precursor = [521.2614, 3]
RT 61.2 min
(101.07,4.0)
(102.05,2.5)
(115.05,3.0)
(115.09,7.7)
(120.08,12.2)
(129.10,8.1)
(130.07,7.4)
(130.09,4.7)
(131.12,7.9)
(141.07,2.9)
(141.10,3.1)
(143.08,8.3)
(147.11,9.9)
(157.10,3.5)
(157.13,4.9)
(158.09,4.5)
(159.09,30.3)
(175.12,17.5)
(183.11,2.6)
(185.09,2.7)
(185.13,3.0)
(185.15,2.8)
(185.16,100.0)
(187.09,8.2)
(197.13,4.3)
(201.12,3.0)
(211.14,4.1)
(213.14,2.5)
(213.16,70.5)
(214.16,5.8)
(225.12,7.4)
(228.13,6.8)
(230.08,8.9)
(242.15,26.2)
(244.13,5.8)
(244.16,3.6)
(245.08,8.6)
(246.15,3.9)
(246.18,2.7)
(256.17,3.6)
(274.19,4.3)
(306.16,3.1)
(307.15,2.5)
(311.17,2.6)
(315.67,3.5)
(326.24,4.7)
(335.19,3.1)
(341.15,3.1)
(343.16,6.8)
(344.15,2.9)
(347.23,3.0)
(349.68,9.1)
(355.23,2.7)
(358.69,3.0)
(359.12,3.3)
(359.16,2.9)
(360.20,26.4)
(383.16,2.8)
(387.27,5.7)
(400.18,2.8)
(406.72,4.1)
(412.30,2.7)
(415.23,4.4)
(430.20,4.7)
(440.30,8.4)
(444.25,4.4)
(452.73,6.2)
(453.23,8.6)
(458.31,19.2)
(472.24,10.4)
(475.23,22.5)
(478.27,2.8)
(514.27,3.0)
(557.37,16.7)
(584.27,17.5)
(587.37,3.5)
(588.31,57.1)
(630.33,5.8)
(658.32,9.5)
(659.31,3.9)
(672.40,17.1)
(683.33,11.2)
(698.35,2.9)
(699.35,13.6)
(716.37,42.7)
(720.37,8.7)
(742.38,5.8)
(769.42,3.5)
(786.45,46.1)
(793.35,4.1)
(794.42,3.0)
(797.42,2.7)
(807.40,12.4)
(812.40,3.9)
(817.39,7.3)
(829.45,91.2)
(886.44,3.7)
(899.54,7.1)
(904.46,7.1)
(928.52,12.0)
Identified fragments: 101.07 (imm. Q); 129.10 (y1-H2O+); 130.09 (y1-NH3+); 147.11 (y1+); 159.09 (imm. W); 244.13 (b2+); 246.18 (y2+); 341.15 (b3-H2O+); 347.23 (y3+); 359.16 (b3+); 444.25 (a4+); 452.73 (y9++); 472.24 (b4+); 478.27 (y4+); 630.33 (a5+); 658.32 (b5+); 720.37 (y7+); 807.40 (y8+); 886.44 (y9-H2O+); 904.46 (y9+)
Proposed peptide: KDDIWPSGGQMTVK, 98%
Modified residues: none | Elemental formula: C68H108N18O22S | Theoretical neutral mass: 1560.7606 Da | Intensity explained: 14% | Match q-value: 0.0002 | Source protein: Cystic fibrosis transmembrane conductance regulator (CFTR, P13569) | Residues: 1200-1213 | Taxon: Homo sapiens | Observed mass: 1560.762 Da
Looks chimeric with: IVLQIDNAR [z=2] - 175.12 (y1+); 213.16 (b2+); 246.15 (y2+); 326.24 (b3+); 360.20 (y3+); 475.23 (y4+); 588.31 (y5+); 716.37 (y6+); 829.45 (y7+); 928.52 (y8+)

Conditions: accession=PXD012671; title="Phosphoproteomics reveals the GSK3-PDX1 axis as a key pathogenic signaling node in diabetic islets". Species in the dataset: Homo sapiens and Mus musculus. Recorded for this sample: material: pancreatic islets. Digestion enzyme: trypsin. The mass spectrometer used was Q Exactive, with HCD as the fragmentation method.